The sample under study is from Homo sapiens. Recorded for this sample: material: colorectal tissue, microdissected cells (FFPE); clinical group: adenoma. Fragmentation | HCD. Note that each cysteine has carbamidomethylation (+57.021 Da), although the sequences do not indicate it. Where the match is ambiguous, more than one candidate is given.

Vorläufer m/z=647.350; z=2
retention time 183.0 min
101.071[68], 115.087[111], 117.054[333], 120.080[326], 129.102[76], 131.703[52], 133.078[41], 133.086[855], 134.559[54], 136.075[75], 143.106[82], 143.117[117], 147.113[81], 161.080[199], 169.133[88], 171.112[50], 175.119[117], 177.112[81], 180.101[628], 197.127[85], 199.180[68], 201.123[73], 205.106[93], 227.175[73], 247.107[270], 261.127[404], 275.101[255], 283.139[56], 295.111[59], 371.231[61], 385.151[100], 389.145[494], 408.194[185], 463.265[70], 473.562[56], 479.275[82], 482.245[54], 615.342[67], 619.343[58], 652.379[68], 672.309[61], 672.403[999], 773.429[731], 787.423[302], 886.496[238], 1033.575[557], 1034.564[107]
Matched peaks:
120.080	imm. F
129.102	y1-18
147.113	y1
Putative peptide: [Carbamyl]-GCFLTGLLNKK
Certainty: uncertain
Runners-up: IM[Oxidation]FVDPSLTVR [outside chance]
Another sequence also explains some of the peaks.